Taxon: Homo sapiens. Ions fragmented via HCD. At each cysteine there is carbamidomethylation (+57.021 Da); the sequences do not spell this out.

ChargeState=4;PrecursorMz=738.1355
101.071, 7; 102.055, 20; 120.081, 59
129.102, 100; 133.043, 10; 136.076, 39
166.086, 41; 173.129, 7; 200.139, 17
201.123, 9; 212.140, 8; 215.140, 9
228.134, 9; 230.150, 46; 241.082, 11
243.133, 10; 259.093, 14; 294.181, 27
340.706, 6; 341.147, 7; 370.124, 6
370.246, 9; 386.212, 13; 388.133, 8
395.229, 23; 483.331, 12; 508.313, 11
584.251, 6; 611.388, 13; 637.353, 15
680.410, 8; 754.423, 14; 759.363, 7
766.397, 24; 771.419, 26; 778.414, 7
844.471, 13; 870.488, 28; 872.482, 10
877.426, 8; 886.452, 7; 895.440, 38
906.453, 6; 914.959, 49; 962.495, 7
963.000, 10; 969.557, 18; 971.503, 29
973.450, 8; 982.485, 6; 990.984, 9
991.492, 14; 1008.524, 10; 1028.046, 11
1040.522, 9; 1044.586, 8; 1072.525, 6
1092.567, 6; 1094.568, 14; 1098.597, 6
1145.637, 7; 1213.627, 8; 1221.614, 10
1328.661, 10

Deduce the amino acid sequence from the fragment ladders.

The neutral mass is 2948.513 Da for the 4+ precursor at m/z 738.1355.

Start at 19.018 (water plus a proton) and follow the y series from the C-terminus:
y1 166.086: +147.068 = F
y2 294.181: +128.095 = K
y3 395.229: +101.048 = T
y4 508.313: +113.084 = L/I
y5 637.353: +129.040 = E
y6 766.397: +129.044 = E
y7 895.440: +129.043 = E
y8 1008.524: +113.084 = L/I
Delta (MH+ - last y): 1941.00 = a gap, left open

With a proton (1.007) as the starting point, the b ladder from the N-terminus reads:
b? 370.246: +369.239 = a gap, left open
b? 483.331: +113.085 = L/I
b? 611.388: +128.057 = Q
b? 771.419: +160.031 = C(+57.02)
b? 870.488: +99.069 = V
b? 969.557: +99.069 = V
b? 1098.597: +129.040 = E
b? 1213.627: +115.030 = D
b? 1328.661: +115.034 = D

From b 1328.661, y 1008.524 and the neutral mass: 613.34 = a gap, left open

Result: [369.239 Da]LQCVVEDD[613.34 Da]LEEELTKF, incomplete where a mass is shown. I and L are not distinguished.

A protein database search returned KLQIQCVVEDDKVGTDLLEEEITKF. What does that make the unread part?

- KLQ: calculated 369.238, observed 369.239
- KVGTDL: calculated 613.344, observed 613.34
Whole peptide: calculated 2948.505 Da, measured 2948.513.

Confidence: 99%
Ions assigned: immonium Q = 101.071, immonium E = 102.055, immonium F = 120.081, immonium C(cam) = 133.043, y1 = 166.086, TK-H2O internal = 212.140, IT internal = 215.140, TK internal = 230.150, EE-H2O internal = 241.082, LE internal = 243.133, EE internal = 259.093, y2 = 294.181, EEE-H2O internal = 370.124, b3 = 370.246, b6^2 = 386.212, EEE internal = 388.133, y3 = 395.229, b4 = 483.331, y4 = 508.313, b5 = 611.388, y5 = 637.353, y6 = 766.397, b6 = 771.419, b13^2 = 778.414, b7 = 870.488, y7-H2O = 877.426, y7 = 895.440, b16-NH3^2 = 906.453, b16^2 = 914.959, b17-H2O^2 = 962.495, b17-H2O^2+i = 963.000, b8 = 969.557, b17^2 = 971.503, y17^2 = 990.984, y8-NH3 = 991.492, y8 = 1008.524, b18^2 = 1028.046, y18^2 = 1040.522, b19^2 = 1092.567, b9 = 1098.597, b10 = 1213.627, b21^2 = 1221.614, b11 = 1328.661